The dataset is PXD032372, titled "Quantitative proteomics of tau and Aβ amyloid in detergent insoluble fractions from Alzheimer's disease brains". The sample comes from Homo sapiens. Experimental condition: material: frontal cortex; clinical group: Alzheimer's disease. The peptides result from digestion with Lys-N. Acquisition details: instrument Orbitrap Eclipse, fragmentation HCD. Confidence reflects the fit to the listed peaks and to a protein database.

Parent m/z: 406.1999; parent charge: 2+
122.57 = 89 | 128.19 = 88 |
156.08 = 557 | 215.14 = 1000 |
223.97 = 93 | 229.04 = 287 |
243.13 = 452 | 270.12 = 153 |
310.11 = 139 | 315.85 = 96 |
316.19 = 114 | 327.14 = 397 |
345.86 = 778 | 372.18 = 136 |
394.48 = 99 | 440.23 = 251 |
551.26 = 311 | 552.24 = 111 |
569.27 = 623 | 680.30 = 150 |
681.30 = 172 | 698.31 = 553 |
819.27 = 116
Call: LEELGNH
Confidence: 99%
Could also be: none
Modified residues: none
Molecular formula: C34H54N10O13
Theoretical neutral mass: 810.3872 Da
Share of listed intensity explained: 71%
Backbone bonds with an ion: 6 of 6
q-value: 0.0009
Protein's organism: Homo sapiens
Precursor neutral mass: 810.385 Da
Specificity: one end was not made by the enzyme
Order taken from the database: none
Fragment matches:
m/z 215.14: a2
m/z 569.27: y5
m/z 156.08: y1
m/z 698.31: y6
m/z 243.13: b2
m/z 327.14: y3
m/z 551.26: y5-H2O
m/z 440.23: y4
m/z 270.12: y2
m/z 680.30: y6-H2O
m/z 310.11: y3-NH3
m/z 372.18: b3
m/z 552.24: y5-NH3